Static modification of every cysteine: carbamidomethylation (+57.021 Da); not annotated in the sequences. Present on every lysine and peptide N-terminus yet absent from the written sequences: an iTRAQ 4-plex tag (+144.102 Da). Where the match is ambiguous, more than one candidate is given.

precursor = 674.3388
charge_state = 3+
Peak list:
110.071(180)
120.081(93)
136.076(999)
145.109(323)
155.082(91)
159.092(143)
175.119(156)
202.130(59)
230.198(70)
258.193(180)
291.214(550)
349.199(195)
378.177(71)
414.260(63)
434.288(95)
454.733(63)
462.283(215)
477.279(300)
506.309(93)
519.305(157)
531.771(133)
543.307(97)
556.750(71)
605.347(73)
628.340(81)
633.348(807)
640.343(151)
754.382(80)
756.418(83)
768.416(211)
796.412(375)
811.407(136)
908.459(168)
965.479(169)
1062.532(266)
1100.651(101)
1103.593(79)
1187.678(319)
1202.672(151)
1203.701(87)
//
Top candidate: GFIGNYYPGPGNYGEK
Assignment confidence: confident, 99%
Calculated mass: 2019.9934 Da
Error: +0.6 ppm
Intensity explained: 73%
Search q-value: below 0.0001
Protein's organism: Mus musculus
Residues the ladder does not order: G14-E15
Fragment annotation: 291.21 is y1, 477.28 is y3, 640.34 is y4, 754.38 is y5, 811.41 is y6, 908.46 is y7, 454.73 is y7++, 965.48 is y8, 1062.53 is y9, 531.77 is y9++, 202.13 is b1, 349.20 is b2, 462.28 is b3, 519.31 is b4, 633.35 is b5, 796.41 is b6, 434.29 is a3, 768.42 is a6, 155.08 is int(PG), 120.08 is imm F, 136.08 is imm Y, 145.11 is intact tag

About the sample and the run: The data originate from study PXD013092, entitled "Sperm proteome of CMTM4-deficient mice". The sample was sourced from Mus musculus. Experimental condition: material: sperm; itraq mix: Cmtm4 knockout and wild type. The peptides result from digestion with trypsin. The instrument used was Q Exactive.